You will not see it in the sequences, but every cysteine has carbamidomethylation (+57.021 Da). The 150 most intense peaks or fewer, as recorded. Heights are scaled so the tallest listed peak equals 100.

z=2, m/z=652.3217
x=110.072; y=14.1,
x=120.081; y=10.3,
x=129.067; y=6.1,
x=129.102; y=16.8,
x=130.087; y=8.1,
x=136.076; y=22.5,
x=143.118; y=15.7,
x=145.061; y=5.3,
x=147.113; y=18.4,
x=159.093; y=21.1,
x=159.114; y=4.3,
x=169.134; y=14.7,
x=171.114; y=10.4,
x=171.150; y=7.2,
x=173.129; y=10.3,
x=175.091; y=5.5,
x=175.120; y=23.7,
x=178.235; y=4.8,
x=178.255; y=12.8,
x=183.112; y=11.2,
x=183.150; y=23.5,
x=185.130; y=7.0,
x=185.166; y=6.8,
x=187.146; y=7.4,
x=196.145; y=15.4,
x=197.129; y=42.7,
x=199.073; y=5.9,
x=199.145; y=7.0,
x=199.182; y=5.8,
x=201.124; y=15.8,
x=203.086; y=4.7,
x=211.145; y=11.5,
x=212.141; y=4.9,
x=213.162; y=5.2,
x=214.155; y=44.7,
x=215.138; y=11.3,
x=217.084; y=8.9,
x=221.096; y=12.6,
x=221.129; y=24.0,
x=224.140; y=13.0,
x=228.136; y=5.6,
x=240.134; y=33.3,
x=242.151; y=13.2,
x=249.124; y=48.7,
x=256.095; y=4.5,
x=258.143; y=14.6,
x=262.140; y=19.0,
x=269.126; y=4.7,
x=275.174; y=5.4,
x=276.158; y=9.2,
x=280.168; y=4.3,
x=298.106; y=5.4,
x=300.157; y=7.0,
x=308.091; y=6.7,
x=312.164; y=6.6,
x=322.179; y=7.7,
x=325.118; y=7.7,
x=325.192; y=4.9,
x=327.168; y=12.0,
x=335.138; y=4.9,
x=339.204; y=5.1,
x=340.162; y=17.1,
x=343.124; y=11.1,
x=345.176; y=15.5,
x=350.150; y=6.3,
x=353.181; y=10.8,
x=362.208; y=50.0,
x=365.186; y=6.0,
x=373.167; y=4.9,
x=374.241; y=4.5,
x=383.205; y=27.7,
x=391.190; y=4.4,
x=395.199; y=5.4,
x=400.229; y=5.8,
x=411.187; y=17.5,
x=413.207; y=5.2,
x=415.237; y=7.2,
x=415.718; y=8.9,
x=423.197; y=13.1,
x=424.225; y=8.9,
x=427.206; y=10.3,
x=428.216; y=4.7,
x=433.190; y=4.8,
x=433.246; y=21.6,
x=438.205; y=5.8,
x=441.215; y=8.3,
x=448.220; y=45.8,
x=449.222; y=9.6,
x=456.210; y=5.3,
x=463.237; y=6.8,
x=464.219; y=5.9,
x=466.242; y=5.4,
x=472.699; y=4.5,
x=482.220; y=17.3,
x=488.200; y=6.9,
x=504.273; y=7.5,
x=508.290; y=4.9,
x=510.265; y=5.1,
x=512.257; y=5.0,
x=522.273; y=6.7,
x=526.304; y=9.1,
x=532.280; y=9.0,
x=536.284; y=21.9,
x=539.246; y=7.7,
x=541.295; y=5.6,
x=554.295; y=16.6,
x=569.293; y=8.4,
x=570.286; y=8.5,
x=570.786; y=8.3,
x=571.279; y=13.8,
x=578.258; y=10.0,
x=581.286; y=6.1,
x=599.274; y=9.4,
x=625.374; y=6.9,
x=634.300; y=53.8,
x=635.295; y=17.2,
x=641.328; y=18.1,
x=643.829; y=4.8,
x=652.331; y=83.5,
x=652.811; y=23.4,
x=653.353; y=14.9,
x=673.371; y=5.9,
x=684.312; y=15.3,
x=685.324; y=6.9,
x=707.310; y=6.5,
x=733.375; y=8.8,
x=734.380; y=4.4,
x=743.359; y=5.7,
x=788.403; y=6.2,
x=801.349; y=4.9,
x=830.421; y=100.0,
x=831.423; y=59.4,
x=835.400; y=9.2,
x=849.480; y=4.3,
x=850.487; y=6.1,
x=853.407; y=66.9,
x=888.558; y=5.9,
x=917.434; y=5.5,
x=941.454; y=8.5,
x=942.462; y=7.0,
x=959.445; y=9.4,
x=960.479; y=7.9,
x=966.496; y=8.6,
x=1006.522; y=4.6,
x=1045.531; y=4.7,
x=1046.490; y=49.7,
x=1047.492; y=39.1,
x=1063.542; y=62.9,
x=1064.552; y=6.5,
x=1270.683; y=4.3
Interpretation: GSISEPVWWDK (high, 99%)
Molecular formula: C61H86N14O18; Calculated mass: 1302.6245 Da; Precursor error: +3.4 ppm; Matched intensity: 31%; Bond coverage: 9 of 10; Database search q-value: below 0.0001; From protein: Glycosyltransferase subfamily 4-like N-terminal domain-containing protein (Moth_0664, Q2RKP9); Position in protein: 376-386; Observed mass: 1302.629 Da; Residues whose order the peaks leave open: G1-S2
Peaks accounted for: y1-H2O+ (129.102); y1-NH3+ (130.087); b2+ (145.061); y1+ (147.113); Imm-W (159.093); b3-H2O+ (240.134); b3+ (258.143); y2+ (262.140); b4-H2O+ (327.168); b4+ (345.176); PVW internal (383.205); y6++ (415.718); y3+ (448.220); y3+ isotope (449.222); b5-H2O+ (456.210); b6+ (571.279); y4+ (634.300); PVWWD internal (684.312); y5+ (733.375); y5+ isotope (734.380); y6+ (830.421); y6+ isotope (831.423); y7-H2O+ (941.454); y7-H2O+ isotope (942.462); y7+ (959.445); y8+ (1046.490); y8+ isotope (1047.492)

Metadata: Taxonomy: Moorella thermoacetica ATCC 39073. Experimental condition: strain: ATCC 39073. Proteins were proteolysed with trypsin. Acquisition details: instrument Orbitrap Fusion Lumos, fragmentation HCD.